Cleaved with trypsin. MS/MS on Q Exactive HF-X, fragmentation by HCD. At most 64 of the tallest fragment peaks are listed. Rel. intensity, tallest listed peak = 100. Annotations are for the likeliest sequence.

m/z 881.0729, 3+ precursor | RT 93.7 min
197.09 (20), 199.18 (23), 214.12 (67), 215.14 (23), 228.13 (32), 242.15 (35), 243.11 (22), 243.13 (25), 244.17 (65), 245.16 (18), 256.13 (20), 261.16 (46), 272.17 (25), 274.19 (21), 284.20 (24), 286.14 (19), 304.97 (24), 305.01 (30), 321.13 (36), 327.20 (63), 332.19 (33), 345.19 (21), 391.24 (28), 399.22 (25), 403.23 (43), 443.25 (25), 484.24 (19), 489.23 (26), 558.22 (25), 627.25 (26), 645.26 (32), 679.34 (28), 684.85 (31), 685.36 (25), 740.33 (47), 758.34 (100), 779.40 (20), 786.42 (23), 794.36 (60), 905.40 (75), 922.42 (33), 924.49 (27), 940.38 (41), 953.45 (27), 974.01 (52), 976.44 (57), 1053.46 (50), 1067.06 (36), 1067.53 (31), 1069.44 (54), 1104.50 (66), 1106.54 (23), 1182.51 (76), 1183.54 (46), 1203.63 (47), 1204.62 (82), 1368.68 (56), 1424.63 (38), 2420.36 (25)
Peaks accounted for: none made
Peptide candidates: no reliable match
Precursor neutral mass: 2640.197 Da